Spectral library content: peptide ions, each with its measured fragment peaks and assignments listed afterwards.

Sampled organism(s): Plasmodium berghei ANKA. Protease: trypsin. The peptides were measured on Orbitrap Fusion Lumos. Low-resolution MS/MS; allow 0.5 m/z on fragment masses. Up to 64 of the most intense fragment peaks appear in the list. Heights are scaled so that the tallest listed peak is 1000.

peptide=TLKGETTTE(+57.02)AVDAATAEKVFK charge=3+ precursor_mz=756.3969
<peaks>
159.11	992
185.14	162
187.16	1000
215.10	310 b2
240.18	214
258.14	246
286.10	260
288.07	210
294.15	274 y2
329.15	158
359.14	206
371.18	186
393.19	222 y3
412.01	262
428.18	201
430.14	191
472.18	169
482.96	203
491.68	206
501.07	402
511.17	192 b5-H2O
521.30	382 y4
529.22	389 b5
530.20	192
545.12	163 b10^2
558.95	227
582.22	238
600.12	343
601.20	174
618.23	228
650.21	280 y5
671.17	206
713.20	190 b7-H2O
721.28	436 y6
747.30	179
768.24	248
786.24	355
796.26	164
804.22	267
814.32	526 b8-H2O
815.29	200
822.35	608 y7
823.33	242 y7 13C
832.30	281 b8
833.35	166 b8 13C
875.28	428
885.24	174
893.39	528 y8
894.40	182 y8 13C
964.39	570 y9
965.41	209 y9 13C
1018.35	271 b9
1019.50	204 b9 13C
1026.77	192 y19^2
1027.54	213
1061.39	217
1079.39	907 y10
1080.43	538 y10 13C
1089.39	620 b10
1090.40	305 b10 13C
1178.49	404 y11
1179.44	218 y11 13C
1249.56	290 y12
1250.51	198 y12 13C
</peaks>
Reliability: highly likely, 85%

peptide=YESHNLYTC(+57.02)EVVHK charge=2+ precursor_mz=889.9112
<peaks>
149.06	513
156.08	300
167.12	199
185.17	180
187.11	187
197.09	274
205.12	311
223.19	315
225.09	531
237.12	289
241.10	191
244.15	268
252.10	200
265.09	238 a2
266.13	731 y2-H2O
272.16	181
279.09	166
284.15	1000 y2
339.14	260
353.18	143
371.10	171
383.23	454 y3
385.12	150
389.15	177
391.17	186
452.23	206
482.31	183 y4
483.25	160
489.17	281 a4
490.21	235
517.19	235 b4
554.11	182
582.18	173
586.20	219
603.23	227 a5
615.17	178
618.18	360
631.20	541 b5
640.80	157
698.33	165
699.22	153
700.28	177 y11^2
716.30	249 a6
726.34	164 b6-H2O
743.59	165
744.30	446 b6
771.37	202 y6
861.32	180
872.41	444 y7
880.44	201
881.23	149
907.36	351 b7
1008.50	210 b8
1017.43	160 y8-H2O
1035.45	477 y8
1036.47	208 y8 13C
1116.48	153
1148.51	349 y9
1262.59	502 y10
1263.62	247 y10 13C
1297.42	303 b10
1298.52	194 b10 13C
1396.53	318 b11
1397.53	160 b11 13C
</peaks>
Reliability: almost certain, 99%